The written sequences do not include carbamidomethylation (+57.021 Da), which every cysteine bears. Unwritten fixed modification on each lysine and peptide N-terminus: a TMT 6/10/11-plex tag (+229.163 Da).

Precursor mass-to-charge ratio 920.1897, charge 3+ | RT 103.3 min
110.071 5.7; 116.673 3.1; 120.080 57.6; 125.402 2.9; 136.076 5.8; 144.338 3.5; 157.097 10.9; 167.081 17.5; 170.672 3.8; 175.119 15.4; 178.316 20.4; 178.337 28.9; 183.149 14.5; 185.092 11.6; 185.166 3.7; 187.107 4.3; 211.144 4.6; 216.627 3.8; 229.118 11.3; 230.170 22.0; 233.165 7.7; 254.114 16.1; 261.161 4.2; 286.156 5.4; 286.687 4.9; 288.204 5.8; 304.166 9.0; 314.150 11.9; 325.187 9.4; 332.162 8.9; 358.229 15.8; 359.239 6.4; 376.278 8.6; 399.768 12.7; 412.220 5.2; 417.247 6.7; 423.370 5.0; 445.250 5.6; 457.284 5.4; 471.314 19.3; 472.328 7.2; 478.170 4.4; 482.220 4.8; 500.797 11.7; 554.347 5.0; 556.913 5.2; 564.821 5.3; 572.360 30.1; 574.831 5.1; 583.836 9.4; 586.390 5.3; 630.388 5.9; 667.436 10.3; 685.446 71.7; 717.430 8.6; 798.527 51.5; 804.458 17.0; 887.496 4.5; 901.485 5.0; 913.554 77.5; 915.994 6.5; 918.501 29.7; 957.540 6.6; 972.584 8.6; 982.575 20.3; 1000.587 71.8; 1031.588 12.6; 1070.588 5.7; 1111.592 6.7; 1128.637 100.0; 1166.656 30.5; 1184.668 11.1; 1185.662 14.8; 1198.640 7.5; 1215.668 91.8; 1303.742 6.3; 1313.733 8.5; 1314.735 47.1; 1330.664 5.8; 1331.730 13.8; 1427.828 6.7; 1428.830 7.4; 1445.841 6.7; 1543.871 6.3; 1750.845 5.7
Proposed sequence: QITIIDSPSFIVSPLNSSSALALR
Est. probability: 99%
Modifications: only the fixed ones | Calculated mass: 2757.5479 Da | Precursor error: -0.2 ppm | Share of listed intensity explained: 80% | Species: Homo sapiens
Assigned peaks:
- 120.080: immonium F
- 157.097: SP-CO internal
- 167.081: SP-H2O internal
- 175.119: y(1)
- 183.149: PL-CO internal
- 185.092: SP internal
- 187.107: VS internal
- 211.144: PL internal
- 229.118: ID internal
- 230.170: intact tag
- 233.165: FI-CO internal
- 261.161: FI internal
- 288.204: y(2)
- 314.150: PSF-H2O internal
- 325.187: PLN internal
- 332.162: PSF internal
- 358.229: b(1)
- 359.239: y(3)
- 412.220: SPLN internal
- 471.314: b(2)
- 472.328: y(4)
- 554.347: b(3)-H2O
- 564.821: y(11)++
- 572.360: b(3)
- 630.388: y(6)
- 667.436: b(4)-H2O
- 685.446: b(4)
- 717.430: y(7)
- 798.527: b(5)
- 804.458: y(8)
- 901.485: y(9)-NH3
- 913.554: b(6)
- 918.501: y(9)
- 982.575: b(7)-H2O
- 1000.587: b(7)
- 1031.588: y(10)
- 1128.637: y(11)
- 1166.656: b(9)-H2O
- 1184.668: b(9)
- 1185.662: b(9) isotope
- 1198.640: y(12)-NH3
- 1215.668: y(12)
- 1303.742: a(10)
- 1313.733: b(10)-H2O
- 1314.735: y(13)
- 1331.730: b(10)
- 1427.828: y(14)
- 1428.830: y(14) isotope
- 1543.871: b(12)

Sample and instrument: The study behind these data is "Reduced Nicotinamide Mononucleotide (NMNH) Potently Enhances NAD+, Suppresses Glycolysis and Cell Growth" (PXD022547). The specimen is from Homo sapiens. Sample conditions: material: cultured cells. Peptides were generated by digestion with trypsin. Spectra were acquired by HCD fragmentation; the instrument was Orbitrap Fusion Lumos.